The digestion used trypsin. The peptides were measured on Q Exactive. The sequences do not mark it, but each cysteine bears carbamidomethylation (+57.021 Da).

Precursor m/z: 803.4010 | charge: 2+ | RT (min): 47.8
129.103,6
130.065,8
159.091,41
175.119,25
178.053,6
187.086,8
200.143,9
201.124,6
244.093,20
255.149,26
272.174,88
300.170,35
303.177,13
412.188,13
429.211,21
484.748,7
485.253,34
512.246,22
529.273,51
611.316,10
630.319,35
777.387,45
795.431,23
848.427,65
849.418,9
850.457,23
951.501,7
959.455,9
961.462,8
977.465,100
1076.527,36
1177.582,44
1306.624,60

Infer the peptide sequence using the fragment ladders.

Charge 2+ and m/z 803.4010 put the neutral mass of the precursor at 1604.787 Da.

y series, C-terminal residue first, counted from water plus a proton (19.018):
y1 175.119: +156.101 = R
y2 303.177: +128.058 = Q
y4 529.273: +226.096 = possibly E + P (order not shown)
y5 630.319: +101.046 = T
y6 777.387: +147.068 = F
y7 848.427: +71.040 = A
y8 977.465: +129.038 = E
y9 1076.527: +99.062 = V
y10 1177.582: +101.055 = T
y11 1306.624: +129.042 = E
Gap from the last y ion to MH+: 299.17 = possibly L/I + W (order not shown)

b ions read from the N-terminal end; the starting point is a proton (1.007):
b2 300.170: +299.163 = possibly L/I + W (order not shown)
b3 429.211: +129.041 = E

Reading, N- to C-terminus: <gap 299.163>ETVEAFT<gap 226.096>QR (unresolved stretches are given as masses).

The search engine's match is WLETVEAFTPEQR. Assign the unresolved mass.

299.163 = WL (calculated 299.163)
226.096 = PE (calculated 226.095)
Total: 1604.783 Da calculated, 1604.787 Da from the precursor.

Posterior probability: 99%
Marked peaks: 175.119 y1; 303.177 y2; 529.273 y4; 630.319 y5; 777.387 y6; 848.427 y7; 977.465 y8; 1076.527 y9; 1177.582 y10; 1306.624 y11; 300.170 b2; 429.211 b3; 959.455 y8-H2O; 512.246 b4-H2O; 611.316 b5-H2O; 272.174 a2; 201.124 int. TV; 159.091 imm W